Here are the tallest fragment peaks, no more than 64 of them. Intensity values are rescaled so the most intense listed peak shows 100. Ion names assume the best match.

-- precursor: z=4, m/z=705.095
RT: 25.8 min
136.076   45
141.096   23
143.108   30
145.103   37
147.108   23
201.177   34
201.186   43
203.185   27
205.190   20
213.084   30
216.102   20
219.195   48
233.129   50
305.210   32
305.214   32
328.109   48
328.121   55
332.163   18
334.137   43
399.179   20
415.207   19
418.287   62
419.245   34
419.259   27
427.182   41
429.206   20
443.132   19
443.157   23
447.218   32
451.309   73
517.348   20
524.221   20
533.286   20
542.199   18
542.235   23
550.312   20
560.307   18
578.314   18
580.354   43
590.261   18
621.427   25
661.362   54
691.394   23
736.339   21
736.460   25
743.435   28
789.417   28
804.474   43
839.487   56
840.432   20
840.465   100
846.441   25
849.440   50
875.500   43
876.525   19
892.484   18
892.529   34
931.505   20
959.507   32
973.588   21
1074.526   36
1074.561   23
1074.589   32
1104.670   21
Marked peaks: 840.465 y(4) | 661.362 b(3) | 136.076 immonium Y | 580.354 y(2) | 305.214 tag ion | 959.507 b(6) | 743.435 y(3) | 789.417 b(4) | 419.259 b(1) | 846.441 b(5) | 1074.561 b(7)
Proposed sequence: [iTRAQ8plex]-NNQQGIDPDDVYSQVPYEK[iTRAQ8plex]
ID confidence: very high
Modifications: an iTRAQ 8-plex tag on the N-terminus and an iTRAQ 8-plex tag on K19; Calculated monoisotopic mass: 2816.4078 Da; Share of listed intensity explained: 21%; Order taken from the database: N2-Q3, P8-V15, E18-K19

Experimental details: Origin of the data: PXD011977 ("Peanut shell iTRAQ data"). The sample was taken from Arachis hypogaea. The sample: run type: fraction series; material: shell; extract: high-pH reversed-phase peptide fraction; itraq channels: mixed treatment conditions. The protease used was trypsin. Measured on TripleTOF 5600.